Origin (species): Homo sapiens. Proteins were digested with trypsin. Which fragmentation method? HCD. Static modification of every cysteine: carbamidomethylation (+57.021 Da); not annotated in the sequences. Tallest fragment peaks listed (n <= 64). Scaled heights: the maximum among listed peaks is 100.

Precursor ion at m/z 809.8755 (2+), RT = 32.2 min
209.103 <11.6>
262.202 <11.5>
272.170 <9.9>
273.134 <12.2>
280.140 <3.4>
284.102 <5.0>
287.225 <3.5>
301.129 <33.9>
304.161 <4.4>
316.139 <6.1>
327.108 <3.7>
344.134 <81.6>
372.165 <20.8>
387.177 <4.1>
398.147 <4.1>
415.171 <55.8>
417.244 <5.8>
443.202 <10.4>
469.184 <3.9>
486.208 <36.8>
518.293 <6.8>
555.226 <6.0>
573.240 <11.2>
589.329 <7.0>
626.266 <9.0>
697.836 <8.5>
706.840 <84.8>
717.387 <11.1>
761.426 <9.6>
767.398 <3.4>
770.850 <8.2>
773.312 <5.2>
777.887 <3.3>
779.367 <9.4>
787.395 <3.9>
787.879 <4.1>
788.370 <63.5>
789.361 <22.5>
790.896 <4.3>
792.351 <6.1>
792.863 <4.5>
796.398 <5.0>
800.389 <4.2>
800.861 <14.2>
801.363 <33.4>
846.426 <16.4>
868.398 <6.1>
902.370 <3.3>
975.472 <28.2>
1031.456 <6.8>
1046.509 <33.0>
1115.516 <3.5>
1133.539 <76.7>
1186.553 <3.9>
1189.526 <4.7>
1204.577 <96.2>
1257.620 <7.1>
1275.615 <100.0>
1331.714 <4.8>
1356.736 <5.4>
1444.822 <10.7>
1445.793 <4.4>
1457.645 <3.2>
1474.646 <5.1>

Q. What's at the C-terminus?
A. R = arginine.

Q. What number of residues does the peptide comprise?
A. 14 residues.

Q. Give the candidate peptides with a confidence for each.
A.
#1 [Carbamyl]-YHAASAEEQATIER (confidence 0.99)

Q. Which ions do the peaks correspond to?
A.
y12: 1275.615
y11: 1204.577
y13^2: 706.840
b2: 344.134
y10: 1133.539
b3: 415.171
b4: 486.208
parent-NH3^2: 801.363
y9: 1046.509
y8: 975.472
y7: 846.426
parent-H2O^2: 800.861
int(HA): 209.103
b5: 573.240
y6: 717.387
b6-H2O: 626.266
y13-H2O^2: 697.836
y5: 589.329
y4: 518.293
a2: 316.139
b5-H2O: 555.226
y3: 417.244
b7: 773.312
y2: 304.161
a3: 387.177
int(HAA): 280.140
b8: 902.370

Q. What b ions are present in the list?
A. b2, b3, b4, b5, b7 and b8.

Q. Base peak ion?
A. Peak m/z 1275.615 -> y12: the last 12 residues (AASAEEQATIER), charge 1+.

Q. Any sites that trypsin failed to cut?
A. No, none.